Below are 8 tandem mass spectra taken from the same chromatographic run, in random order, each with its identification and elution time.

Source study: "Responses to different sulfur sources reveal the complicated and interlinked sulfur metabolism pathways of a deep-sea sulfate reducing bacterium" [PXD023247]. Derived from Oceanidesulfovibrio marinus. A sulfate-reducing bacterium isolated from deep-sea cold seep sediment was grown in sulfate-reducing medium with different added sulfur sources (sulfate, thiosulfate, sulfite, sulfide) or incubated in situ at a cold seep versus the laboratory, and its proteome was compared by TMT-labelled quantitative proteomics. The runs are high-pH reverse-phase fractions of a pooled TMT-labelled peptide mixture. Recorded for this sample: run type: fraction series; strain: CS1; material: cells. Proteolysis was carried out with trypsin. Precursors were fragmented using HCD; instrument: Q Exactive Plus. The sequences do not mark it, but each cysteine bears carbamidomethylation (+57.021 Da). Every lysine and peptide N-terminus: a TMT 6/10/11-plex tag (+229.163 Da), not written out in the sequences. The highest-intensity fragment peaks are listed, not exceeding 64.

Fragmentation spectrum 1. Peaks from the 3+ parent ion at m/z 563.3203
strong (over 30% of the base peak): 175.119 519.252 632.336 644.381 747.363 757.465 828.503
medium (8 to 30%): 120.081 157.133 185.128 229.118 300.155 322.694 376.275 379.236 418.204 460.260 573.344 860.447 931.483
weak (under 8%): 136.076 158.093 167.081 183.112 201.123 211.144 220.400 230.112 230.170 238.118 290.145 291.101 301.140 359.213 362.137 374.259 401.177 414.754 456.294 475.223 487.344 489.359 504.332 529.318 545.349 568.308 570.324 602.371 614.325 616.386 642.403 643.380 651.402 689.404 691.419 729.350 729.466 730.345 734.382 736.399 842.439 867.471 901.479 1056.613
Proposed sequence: ETIALALDLTQDR
Match confidence: 99%
Annotation:
- y1, 175.119
- y2, 290.145
- y3, 418.204
- y4, 519.252
- y5, 632.336
- y6, 747.363
- y7, 860.447
- y8, 931.483
- b1, 359.213
- b2, 460.260
- b3, 573.344
- b4, 644.381
- b5, 757.465
- b6, 828.503
- b8, 1056.613
- y1-NH3, 158.093
- y3-NH3, 401.177
- y5-H2O, 614.325
- y6-H2O, 729.350
- y7-H2O, 842.439
- a3, 545.349
- a4, 616.386
- a5, 729.466
- internal IA-CO, 157.133
- internal IA, 185.128
- internal LD-CO, 201.123
- internal LD, 229.118
- internal TQ, 230.112
- internal ALD, 300.155
- intact tag, 230.170
RT: 50.2 min

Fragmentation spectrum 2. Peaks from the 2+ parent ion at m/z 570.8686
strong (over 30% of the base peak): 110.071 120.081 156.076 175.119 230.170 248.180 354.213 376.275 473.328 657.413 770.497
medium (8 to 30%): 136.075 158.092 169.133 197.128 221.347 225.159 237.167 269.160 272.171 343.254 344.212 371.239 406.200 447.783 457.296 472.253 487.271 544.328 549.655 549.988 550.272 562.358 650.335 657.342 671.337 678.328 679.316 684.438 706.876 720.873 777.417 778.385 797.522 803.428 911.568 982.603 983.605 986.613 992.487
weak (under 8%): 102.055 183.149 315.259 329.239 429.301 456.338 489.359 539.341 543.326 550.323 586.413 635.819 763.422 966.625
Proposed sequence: NISIIPVR
Match confidence: 99%
Annotation:
- y1, 175.119
- y3, 371.239
- y6, 684.438
- y7, 797.522
- b1, 344.212
- b2, 457.296
- b3, 544.328
- b4, 657.413
- b5, 770.497
- b7, 966.625
- y1-NH3, 158.092
- y3-NH3, 354.213
- a2, 429.301
- p-NH3(2+), 562.358
- intact tag, 230.170
RT: 39.2 min

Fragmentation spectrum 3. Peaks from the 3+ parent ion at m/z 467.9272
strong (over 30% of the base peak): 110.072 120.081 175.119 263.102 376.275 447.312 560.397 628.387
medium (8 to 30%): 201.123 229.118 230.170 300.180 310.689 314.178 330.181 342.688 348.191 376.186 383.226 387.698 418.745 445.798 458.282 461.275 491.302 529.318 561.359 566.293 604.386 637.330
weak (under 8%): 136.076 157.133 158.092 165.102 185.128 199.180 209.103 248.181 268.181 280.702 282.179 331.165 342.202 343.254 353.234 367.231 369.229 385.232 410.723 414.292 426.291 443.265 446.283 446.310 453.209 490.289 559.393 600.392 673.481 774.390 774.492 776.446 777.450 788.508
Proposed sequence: LDAVHAIYDR
Match confidence: 99%
Annotation:
- y1, 175.119
- y3, 453.209
- y4, 566.293
- y5, 637.330
- y6, 774.390
- y6(2+), 387.698
- b1, 343.254
- b2, 458.282
- b3, 529.318
- b4, 628.387
- b5(2+), 383.226
- b6(2+), 418.745
- y1-NH3, 158.092
- a4, 600.392
- internal AIY, 348.191
- Imm-H, 110.072
- Imm-Y, 136.076
- intact tag, 230.170
RT: 31.6 min

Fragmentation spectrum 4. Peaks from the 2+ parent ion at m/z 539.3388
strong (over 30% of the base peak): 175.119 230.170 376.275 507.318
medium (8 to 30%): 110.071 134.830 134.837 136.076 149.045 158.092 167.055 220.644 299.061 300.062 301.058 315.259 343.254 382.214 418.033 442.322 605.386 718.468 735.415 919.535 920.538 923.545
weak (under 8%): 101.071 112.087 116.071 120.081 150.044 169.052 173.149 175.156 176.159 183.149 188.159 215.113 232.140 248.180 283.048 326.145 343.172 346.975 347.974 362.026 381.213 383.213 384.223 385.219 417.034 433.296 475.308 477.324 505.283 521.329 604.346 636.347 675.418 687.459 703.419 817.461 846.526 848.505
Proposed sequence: IVYIQGR
Match confidence: 90%
Annotation:
- y1, 175.119
- y2, 232.140
- y5, 636.347
- y6, 735.415
- b1, 343.254
- b2, 442.322
- b3, 605.386
- b4, 718.468
- b5, 846.526
- y1-NH3, 158.092
- y2-NH3, 215.113
- y3-NH3, 343.172
- a1, 315.259
- Imm-Q, 101.071
- Imm-R-NH3, 112.087
- Imm-Y, 136.076
- intact tag, 230.170
RT: 29.7 min

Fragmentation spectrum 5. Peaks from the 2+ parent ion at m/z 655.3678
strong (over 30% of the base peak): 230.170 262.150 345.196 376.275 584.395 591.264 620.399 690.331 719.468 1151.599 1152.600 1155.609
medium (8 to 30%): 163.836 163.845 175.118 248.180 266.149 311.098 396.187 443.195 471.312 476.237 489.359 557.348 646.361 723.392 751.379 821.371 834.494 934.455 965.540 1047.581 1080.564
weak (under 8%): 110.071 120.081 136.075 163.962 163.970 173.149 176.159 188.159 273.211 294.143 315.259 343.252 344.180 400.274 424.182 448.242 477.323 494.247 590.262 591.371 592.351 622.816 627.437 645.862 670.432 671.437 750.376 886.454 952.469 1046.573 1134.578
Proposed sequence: DMDVMLK
Match confidence: 99%
Annotation:
- y1, 376.275
- y2, 489.359
- y3, 620.399
- y4, 719.468
- y5, 834.494
- y6, 965.540
- b1, 345.196
- b2, 476.237
- b3, 591.264
- b4, 690.331
- b5, 821.371
- b6, 934.455
- a2, 448.242
- p-H2O(2+), 646.361
- intact tag, 230.170
RT: 38.2 min

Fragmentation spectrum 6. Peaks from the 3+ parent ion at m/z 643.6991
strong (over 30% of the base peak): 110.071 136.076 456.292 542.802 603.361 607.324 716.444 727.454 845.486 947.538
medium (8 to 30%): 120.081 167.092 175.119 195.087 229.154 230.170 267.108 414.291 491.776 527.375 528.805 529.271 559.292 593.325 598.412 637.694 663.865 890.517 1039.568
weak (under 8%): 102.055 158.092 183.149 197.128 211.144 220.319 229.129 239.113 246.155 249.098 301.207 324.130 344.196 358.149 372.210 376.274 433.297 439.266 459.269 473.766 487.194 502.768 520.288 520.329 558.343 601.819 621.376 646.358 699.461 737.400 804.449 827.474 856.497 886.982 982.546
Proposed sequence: ALLAEYGHELFPLAR
Match confidence: 99%
Annotation:
- y1, 175.119
- y2, 246.155
- y4, 456.292
- y5, 603.361
- y6, 716.444
- y7, 845.486
- y8, 982.546
- y8(2+), 491.776
- y9, 1039.568
- y9(2+), 520.288
- y10(2+), 601.819
- b1, 301.207
- b2, 414.291
- b3, 527.375
- b4, 598.412
- b5, 727.454
- b6, 890.517
- b7, 947.538
- b8(2+), 542.802
- b9(2+), 607.324
- b10(2+), 663.865
- b11(2+), 737.400
- y1-NH3, 158.092
- y2-NH3, 229.129
- y4-NH3, 439.266
- y7-H2O, 827.474
- a5, 699.461
- p-H2O(3+), 637.694
- internal GH-CO, 167.092
- internal PL-CO, 183.149
- internal GH, 195.087
- internal PL, 211.144
- internal HE-CO, 239.113
- internal HE-H2O, 249.098
- internal HE, 267.108
- internal GHE, 324.130
- internal YGH, 358.149
- internal EYGH, 487.194
- Imm-E, 102.055
- Imm-H, 110.071
- Imm-F, 120.081
- Imm-Y, 136.076
- intact tag, 230.170
RT: 52.0 min

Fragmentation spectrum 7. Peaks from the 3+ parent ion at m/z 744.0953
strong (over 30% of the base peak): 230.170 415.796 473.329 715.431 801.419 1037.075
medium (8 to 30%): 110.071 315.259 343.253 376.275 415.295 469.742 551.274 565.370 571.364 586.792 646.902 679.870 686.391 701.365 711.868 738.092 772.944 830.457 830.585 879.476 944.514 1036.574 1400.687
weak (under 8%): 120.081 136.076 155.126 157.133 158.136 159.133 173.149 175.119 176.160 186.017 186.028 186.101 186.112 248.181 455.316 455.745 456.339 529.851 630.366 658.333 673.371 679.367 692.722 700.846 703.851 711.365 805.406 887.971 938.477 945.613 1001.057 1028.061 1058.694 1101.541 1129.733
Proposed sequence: ILDDDHYALDKPK
Match confidence: 99%
Annotation:
- y1, 376.275
- y2, 473.329
- y3, 830.585
- y3(2+), 415.796
- y4, 945.613
- y5, 1058.694
- y5(2+), 529.851
- y6, 1129.733
- y6(2+), 565.370
- y7(2+), 646.902
- y8(2+), 715.431
- y9(2+), 772.944
- y10(2+), 830.457
- y11(2+), 887.971
- y12(2+), 944.514
- b1, 343.253
- b2, 456.339
- b3, 571.364
- b4, 686.391
- b5, 801.419
- b6, 938.477
- b6(2+), 469.742
- b7, 1101.541
- b7(2+), 551.274
- b8(2+), 586.792
- b10, 1400.687
- b10(2+), 700.846
- b11(2+), 879.476
- y2-H2O, 455.316
- a1, 315.259
- p-H2O(3+), 738.092
- Imm-H, 110.071
- Imm-Y, 136.076
- intact tag, 230.170
RT: 33.4 min

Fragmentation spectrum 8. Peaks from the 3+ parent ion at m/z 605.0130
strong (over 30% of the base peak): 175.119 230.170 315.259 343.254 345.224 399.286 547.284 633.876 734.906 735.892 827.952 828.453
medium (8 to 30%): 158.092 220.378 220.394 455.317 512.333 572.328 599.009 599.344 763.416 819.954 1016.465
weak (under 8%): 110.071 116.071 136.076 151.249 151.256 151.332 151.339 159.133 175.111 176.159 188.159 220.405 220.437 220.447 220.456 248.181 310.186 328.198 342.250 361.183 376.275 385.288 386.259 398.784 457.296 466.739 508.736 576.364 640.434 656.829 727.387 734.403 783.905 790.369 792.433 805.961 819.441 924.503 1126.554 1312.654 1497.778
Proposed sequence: LPKPEQDSDGLR
Match confidence: 99%
Annotation:
- y1, 175.119
- y3, 345.224
- y5, 547.284
- y7, 790.369
- y9, 1016.465
- y9(2+), 508.736
- y11(2+), 735.892
- b1, 343.254
- b3(2+), 399.286
- b5(2+), 512.333
- b6(2+), 576.364
- b7(2+), 633.876
- b9(2+), 734.906
- b10(2+), 763.416
- b11(2+), 819.954
- y1-NH3, 158.092
- y3-NH3, 328.198
- a1, 315.259
- p-H2O(3+), 599.009
- internal PK, 455.317
- internal PKPEQD, 924.503
- intact tag, 230.170
- p-H2O(3+)+i, 599.344
RT: 25.5 min